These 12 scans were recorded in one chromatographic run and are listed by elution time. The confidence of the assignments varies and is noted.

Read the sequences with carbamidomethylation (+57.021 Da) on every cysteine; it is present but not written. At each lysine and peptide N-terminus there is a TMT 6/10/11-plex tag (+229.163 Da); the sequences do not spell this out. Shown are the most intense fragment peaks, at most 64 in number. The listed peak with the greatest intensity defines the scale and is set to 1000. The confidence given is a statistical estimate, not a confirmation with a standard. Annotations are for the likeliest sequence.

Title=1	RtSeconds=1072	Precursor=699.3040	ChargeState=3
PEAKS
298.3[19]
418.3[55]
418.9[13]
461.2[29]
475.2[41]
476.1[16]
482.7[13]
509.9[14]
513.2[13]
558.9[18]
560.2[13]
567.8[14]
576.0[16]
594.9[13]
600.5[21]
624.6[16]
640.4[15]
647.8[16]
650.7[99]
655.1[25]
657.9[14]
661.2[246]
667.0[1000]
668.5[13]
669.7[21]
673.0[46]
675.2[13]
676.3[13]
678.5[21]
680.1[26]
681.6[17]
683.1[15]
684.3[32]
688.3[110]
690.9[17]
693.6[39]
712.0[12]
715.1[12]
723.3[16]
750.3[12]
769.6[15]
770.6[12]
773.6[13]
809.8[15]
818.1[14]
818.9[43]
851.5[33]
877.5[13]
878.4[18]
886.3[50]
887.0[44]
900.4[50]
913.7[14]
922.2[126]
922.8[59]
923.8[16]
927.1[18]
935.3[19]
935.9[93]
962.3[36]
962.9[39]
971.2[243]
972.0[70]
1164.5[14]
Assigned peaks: b5-H3PO4++ (418.3); y4 (461.2); b6-H3PO4++ (475.2); prec-H3PO4+++ (667.0); prec-H2O+++ (693.6); b13-H3PO4++ (886.3); b14-H3PO4++ (922.2); b14++ (971.2)
Proposed peptide: NHRES(+79.97)NSNQCVYAAH
Conf.: fairly high, 95%
Formula: C79[13C]4H128N28[15N]O31PS | Intensity explained: 49% | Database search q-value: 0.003 | Neutral mass: 2094.890 Da | Order not shown by the fragments: N1-V11, Y12-A14

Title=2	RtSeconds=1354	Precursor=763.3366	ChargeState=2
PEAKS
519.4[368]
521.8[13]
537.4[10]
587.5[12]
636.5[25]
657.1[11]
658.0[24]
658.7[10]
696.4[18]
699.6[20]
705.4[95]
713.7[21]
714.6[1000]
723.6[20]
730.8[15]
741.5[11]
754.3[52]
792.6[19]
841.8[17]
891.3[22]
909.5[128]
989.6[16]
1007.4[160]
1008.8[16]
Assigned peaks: y4 (519.4); b3-H3PO4 (537.4); b4-H3PO4 (636.5); y6 (705.4); prec-H3PO4++ (714.6); b5-H3PO4 (723.6); prec-H2O++ (754.3); y8 (891.3); b7-H3PO4 (909.5); b7 (1007.4)
Proposed peptide: THS(+79.97)VSADPSCR
Conf.: low, 60%
Lower-ranked matches: T(+79.97)HSVSADPSCR, very low, 25%
Protein match: Capping protein, Arp2/3 and myosin-I linker protein 2 (Carmil2, Q3V3V9) | Neutral mass: 1524.659 Da

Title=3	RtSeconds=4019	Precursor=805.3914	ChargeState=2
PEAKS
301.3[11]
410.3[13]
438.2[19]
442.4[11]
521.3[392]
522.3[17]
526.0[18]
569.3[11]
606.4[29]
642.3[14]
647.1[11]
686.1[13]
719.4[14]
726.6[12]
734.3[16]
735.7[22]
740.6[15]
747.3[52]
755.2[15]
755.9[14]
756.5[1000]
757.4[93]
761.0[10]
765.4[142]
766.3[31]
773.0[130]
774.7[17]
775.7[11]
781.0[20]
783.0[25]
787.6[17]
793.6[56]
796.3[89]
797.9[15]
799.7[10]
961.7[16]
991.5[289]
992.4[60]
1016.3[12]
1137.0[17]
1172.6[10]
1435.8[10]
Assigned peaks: b3-H3PO4 (521.3); b3-H3PO4 iso1 (522.3); y11-H3PO4++ (606.4); b5-H3PO4 (719.4); prec-H3PO4++ (756.5); y7 (793.6); prec-H2O++ (796.3); y9 (991.5); y9 iso1 (992.4)
Proposed peptide: AHT(+79.97)PTPGIYMGR
Conf.: low, 55%
Neutral mass: 1608.768 Da

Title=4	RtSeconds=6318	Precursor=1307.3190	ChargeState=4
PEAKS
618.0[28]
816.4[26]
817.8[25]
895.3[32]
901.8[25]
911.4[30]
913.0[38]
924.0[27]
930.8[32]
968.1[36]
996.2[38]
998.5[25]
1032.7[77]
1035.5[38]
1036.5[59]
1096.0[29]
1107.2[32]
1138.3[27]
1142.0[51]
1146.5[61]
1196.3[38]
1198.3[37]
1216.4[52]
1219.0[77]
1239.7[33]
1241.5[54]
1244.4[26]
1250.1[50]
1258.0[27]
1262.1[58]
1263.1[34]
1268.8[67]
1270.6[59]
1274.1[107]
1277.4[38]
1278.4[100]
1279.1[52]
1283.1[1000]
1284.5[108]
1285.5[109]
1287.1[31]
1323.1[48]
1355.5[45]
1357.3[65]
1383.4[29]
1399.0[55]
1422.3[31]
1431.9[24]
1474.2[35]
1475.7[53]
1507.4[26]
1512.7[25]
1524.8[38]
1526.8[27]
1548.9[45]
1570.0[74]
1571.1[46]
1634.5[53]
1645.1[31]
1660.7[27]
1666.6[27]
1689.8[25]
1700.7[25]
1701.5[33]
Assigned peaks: y8 (1035.5); y10 (1278.4)
Proposed peptide: EEEEEGEKEEEEEGQEEEEEEDEGVKS(+79.97)DQAEEGGSEK picked at isotope +1
Conf.: very low, 20%
Lower-ranked matches: EEEEEGEKEEEEEGQ(+0.98)EEEEEEDEGVKS(+79.97)DQAEEGGSEK, very low, 10%; EEEEEGEKEEEEEGQEEEEEEDEGVKSDQAEEGGS(+79.97)EK picked at isotope +1, very low, 10%
Neutral mass: 5225.247 Da (M+1 peak)

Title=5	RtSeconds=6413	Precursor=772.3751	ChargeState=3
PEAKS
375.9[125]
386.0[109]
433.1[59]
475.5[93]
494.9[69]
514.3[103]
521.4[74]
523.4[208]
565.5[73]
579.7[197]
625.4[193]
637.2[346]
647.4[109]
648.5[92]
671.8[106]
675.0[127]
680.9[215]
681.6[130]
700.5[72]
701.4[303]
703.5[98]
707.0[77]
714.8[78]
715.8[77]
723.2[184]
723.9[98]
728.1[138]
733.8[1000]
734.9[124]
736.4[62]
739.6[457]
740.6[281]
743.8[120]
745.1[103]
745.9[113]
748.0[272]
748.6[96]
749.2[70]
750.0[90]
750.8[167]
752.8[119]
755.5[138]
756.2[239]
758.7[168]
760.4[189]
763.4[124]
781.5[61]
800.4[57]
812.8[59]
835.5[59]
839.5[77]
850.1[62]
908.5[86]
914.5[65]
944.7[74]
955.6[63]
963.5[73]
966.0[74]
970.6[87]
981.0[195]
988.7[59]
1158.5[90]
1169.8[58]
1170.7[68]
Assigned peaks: b6++ or y5-H3PO4++ (386.0); y2 (475.5); b8++ (494.9); b9-H2O++ (514.3); b9++ (523.4); b10++ or y8++ (579.7); b11++ (637.2); b12-H2O++ (671.8); b12++ (680.9); y4 (701.4); prec-H3PO4+++ (739.6); y7-H3PO4 (944.7); y6 (955.6); b17++ or b8-H2O (970.6); b10 (1158.5)
Proposed peptide: MHGGTGFAGIDSSS(+79.97)PEVK
Conf.: fairly high, 90%
Lower-ranked matches: MHGGTGFAGIDSS(+79.97)SPEVK, very low, 5%
Formula: C91[13C]8H158N23[15N]2O34PS | Intensity explained: 28% | Protein match: Poly(rC)-binding protein 1 (Pcbp1, P60335) | Neutral mass: 2314.103 Da | Order not shown by the fragments: M1-A8, S13-S14, P15-E16, V17-K18

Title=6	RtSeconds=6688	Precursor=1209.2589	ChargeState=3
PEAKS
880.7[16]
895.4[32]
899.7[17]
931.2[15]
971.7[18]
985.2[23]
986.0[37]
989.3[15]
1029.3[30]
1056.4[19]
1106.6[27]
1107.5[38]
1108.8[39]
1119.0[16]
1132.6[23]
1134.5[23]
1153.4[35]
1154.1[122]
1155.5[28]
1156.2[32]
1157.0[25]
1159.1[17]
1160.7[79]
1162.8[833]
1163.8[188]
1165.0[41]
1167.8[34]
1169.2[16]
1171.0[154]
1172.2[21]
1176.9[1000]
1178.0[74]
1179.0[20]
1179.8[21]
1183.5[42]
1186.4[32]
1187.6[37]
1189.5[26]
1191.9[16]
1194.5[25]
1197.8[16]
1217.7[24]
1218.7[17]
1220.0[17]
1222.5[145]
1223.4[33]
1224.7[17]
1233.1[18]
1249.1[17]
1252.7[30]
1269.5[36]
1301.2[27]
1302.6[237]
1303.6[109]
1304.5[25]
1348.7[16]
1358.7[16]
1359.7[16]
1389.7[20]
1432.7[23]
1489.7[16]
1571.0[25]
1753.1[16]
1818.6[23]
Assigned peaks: y22++ (1029.3); y25-NH3++ or y25-H2O++ (1154.1); b19-H3PO4++ (1156.2); y25++ (1162.8); prec-H3PO4+++ (1176.9); b8 (1187.6); y15 (1217.7); y15 iso1 (1218.7); b9 (1302.6); b9 iso1 (1303.6)
Proposed peptide: RESLT(+79.97)SFGN(+0.98)GPLSPGGPSKPGGGGGGPGSSSTSR
Conf.: very low, 35%
Neutral mass: 3624.755 Da

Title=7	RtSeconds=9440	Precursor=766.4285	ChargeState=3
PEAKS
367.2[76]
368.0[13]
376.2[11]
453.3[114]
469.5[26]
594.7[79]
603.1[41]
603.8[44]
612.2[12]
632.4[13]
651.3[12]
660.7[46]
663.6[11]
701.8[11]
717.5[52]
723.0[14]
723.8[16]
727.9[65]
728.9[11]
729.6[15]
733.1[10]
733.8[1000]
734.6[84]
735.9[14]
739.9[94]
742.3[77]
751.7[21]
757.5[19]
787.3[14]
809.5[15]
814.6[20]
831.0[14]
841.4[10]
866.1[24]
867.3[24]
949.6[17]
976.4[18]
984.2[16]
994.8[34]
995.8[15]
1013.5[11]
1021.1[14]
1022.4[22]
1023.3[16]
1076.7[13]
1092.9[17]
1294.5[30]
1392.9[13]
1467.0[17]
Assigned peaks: y6++ (660.7); b4 (717.5); y2 (733.8)
Proposed peptide: LLNFLFMY(+79.97)DPKK picked at isotope +1
Conf.: fairly high, 85%
Formula: C99[13C]12H174N18[15N]3O26PS | Intensity explained: 46% | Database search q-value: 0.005 | Protein match: Cyclin-dependent kinase 10 (Cdk10, Q3UMM4) | Neutral mass: 2296.264 Da (M+1 peak) | Order not shown by the fragments: L1-F4, L5-F6, M7-P10

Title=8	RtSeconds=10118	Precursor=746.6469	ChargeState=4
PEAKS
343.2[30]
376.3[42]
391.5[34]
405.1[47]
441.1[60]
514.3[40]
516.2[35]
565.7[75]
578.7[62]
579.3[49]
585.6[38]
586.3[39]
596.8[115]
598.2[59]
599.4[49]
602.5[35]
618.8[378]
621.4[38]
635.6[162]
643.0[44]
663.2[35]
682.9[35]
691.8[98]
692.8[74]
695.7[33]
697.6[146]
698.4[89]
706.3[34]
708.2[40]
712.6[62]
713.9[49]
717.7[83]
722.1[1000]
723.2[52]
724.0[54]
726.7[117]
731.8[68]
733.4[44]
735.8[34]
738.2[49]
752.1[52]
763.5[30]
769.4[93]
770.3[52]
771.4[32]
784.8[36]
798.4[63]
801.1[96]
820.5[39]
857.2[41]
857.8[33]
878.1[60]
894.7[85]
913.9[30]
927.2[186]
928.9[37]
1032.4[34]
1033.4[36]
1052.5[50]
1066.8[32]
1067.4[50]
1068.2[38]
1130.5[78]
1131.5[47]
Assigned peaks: y3 (343.2); b9-H3PO4++ (586.3); b12+++ (618.8); b9++ (635.6); b10-H3PO4++ (643.0); b10++ (691.8); prec-H3PO4++++ (722.1); y7 (769.4); y7 iso1 (770.3); y12++ (801.1); b12-H3PO4++ (878.1); b12++ (927.2); y9 (1033.4); y10 (1130.5); y10 iso1 (1131.5)
Proposed peptide: RAS(+79.97)GQAFELILKPPS(+79.97)PISEAPR picked at isotope +1
Conf.: fairly high, 90%
Lower-ranked matches: RAS(+79.97)GQAFELILKPPSPIS(+79.97)EAPR picked at isotope +1, very low, 5%
Formula: C122[13C]8H216N32[15N]2O41P2 | Intensity explained: 48% | Protein match: Stathmin-2 (Stmn2, P55821) | Neutral mass: 2982.558 Da (M+1 peak) | Order not shown by the fragments: R1-L9, L11-K12, P14-S15, P16-E19, A20-R22

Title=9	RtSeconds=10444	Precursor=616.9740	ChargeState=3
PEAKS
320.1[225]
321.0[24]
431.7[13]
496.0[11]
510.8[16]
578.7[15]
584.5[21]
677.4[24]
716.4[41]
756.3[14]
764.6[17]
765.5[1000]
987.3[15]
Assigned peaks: y3 (320.1); prec-H3PO4+++ (584.5); y4 (677.4); b9-H3PO4++ (716.4); b9++ (765.5); b6 (987.3)
Proposed peptide: FS(+79.97)WGAEGQKPGF
Conf.: fairly high, 90%
Formula: C78[13C]8H124N17[15N]2O24P | Intensity explained: 92% | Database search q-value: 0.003 | Neutral mass: 1847.900 Da | Order not shown by the fragments: F1-E6, G7-Q8, P10-F12

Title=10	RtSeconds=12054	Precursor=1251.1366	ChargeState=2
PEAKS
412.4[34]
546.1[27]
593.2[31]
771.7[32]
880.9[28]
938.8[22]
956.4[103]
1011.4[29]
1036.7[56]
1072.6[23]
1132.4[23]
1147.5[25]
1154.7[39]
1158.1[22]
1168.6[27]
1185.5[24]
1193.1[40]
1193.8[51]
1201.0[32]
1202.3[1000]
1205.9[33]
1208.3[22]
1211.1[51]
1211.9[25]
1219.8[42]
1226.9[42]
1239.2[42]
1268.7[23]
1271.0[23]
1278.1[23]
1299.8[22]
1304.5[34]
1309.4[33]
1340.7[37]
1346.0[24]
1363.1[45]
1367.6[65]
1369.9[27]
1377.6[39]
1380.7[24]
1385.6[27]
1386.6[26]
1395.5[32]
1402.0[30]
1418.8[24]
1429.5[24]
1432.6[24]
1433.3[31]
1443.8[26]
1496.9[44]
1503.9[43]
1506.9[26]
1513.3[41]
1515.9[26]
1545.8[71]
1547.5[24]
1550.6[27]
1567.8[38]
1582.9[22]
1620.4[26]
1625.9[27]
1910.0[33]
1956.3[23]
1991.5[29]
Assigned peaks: b2-H3PO4 (412.4); y5 (546.1); y9 (956.4); b8-H3PO4 (1036.7); prec-H3PO4++ (1202.3); a9 (1219.8); b10 (1304.5); y13 (1367.6); b11 (1432.6); y14 (1496.9); b12 (1545.8)
Proposed peptide: S(+79.97)LPLGVEELGQLPLAEGPCGR
Conf.: medium, 80%
Neutral mass: 2500.259 Da

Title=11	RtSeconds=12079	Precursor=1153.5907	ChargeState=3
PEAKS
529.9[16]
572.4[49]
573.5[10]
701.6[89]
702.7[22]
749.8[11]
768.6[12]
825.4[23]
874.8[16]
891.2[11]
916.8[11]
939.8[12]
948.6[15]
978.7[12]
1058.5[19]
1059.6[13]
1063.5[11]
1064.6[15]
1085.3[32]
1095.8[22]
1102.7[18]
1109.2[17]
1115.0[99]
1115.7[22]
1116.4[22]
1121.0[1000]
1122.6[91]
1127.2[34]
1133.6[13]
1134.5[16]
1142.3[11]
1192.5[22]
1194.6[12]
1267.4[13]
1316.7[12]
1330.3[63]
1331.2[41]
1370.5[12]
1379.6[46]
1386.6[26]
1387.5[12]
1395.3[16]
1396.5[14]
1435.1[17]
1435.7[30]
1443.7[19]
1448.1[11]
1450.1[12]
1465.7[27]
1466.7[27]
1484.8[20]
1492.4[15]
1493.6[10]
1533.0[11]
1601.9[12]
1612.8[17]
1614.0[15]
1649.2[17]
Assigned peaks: b3 (572.4); b3 iso1 (573.5); y4 (701.6); y4 iso1 (702.7); y10++ (825.4); prec-H3PO4+++ (1121.0); b8 (1192.5); b19-H3PO4++ (1330.3); b11-H3PO4 (1465.7); b11-H3PO4 iso1 (1466.7); b12-H3PO4 (1612.8); b12-H3PO4 iso1 (1614.0)
Proposed peptide: NIDQSEFEGFS(+79.97)FVNSEFLKPEVK picked at isotope +1
Conf.: medium, 70%
Lower-ranked matches: NIDQSEFEGFSFVNS(+79.97)EFLKPEVK picked at isotope +1, very low, 15%
Protein match: Isoform Beta-II of Protein kinase C beta type (Prkcb, P68404-2) | Neutral mass: 3457.750 Da (M+1 peak)

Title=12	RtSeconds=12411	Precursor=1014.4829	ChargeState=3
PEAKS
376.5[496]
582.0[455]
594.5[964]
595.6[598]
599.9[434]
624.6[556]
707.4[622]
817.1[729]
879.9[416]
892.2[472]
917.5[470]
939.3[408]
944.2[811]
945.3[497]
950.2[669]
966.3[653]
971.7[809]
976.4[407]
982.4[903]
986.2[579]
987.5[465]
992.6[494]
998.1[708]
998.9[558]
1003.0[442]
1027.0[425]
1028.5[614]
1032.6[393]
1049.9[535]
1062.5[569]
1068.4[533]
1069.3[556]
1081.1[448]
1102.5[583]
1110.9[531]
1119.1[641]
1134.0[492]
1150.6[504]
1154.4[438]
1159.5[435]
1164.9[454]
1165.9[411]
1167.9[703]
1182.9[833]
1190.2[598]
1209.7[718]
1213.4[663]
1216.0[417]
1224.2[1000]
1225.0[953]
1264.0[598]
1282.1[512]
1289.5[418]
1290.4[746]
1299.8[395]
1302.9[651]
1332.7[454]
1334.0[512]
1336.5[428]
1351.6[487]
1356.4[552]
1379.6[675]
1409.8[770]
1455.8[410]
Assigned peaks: y1 (376.5); y3 (594.5); y4 (707.4); y16++ (1027.0); b7 (1102.5); b18++ (1167.9); b19++ (1224.2); b20++ (1289.5)
Proposed peptide: LYS(+79.97)LDSNLDDVDSLTDEEIMSK picked at isotope +1
Conf.: very low, 30%
Lower-ranked matches: LY(+79.97)SLDSNLDDVDSLTDEEIMSK picked at isotope +1, very low, 15%; CTDPELVSPDSGCETTLEEATGSK, very low, 15%
Neutral mass: 3040.427 Da (M+1 peak)

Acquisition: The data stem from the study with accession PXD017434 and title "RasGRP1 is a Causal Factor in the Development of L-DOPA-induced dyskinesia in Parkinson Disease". The sample was obtained from Mus musculus. Striatum lysed in RIPA, acetone precipitated, reduced/alkylated, trypsin digested, TMT labelled and pooled; phosphopeptides enriched with Fe-NTA; nanoLC on PepMap C18 (240 min gradient), Orbitrap Fusion SPS-MS3. Conditions of this sample: material: striatum; treatment: L-DOPA; extract: phosphopeptide enrichment (Fe-NTA). Proteolytic enzyme: trypsin. Tandem mass spectra were obtained on Orbitrap Fusion by means of CID fragmentation. The fragment scans are low resolution (about ±0.5 m/z).